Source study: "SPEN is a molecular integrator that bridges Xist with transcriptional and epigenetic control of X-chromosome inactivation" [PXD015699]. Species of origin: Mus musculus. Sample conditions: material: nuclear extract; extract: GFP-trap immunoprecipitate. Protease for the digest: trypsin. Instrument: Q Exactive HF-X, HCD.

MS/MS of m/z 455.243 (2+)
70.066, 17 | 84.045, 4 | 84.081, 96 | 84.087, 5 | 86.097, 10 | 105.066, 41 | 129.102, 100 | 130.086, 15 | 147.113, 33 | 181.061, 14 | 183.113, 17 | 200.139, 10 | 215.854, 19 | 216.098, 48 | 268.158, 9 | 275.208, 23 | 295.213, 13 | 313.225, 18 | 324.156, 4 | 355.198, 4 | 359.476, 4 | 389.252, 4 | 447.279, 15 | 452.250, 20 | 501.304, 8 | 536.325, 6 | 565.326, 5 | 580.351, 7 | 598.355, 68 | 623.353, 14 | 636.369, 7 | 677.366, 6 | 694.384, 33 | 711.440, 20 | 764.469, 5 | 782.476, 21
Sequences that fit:
#1 SQASFNKK	99%
Chemical formula: C39H64N12O13 | Share of listed intensity explained: 52% | Backbone bonds with an ion: 6 of 7 | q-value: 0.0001 | Organism: Mus musculus | Residues the ladder does not order: S1-Q2
Fragment matches:
- y1-H2O, 129.102
- immonium K-NH3, 84.081
- b2, 216.098
- y6, 694.384
- y1, 147.113
- y2, 275.208
- y1-NH3, 130.086
- y5, 623.353
- y6-NH3, 677.366
- y4, 536.325
- y3, 389.252
- immonium Q-NH3, 84.045
Probably mixed in: KALPPEKK, 2+, precursor 455.79. Ions: b2 200.139, b3 313.225, y4 501.304, y5 598.355, b6 636.369, y6 711.440, b7 764.469, y7 782.476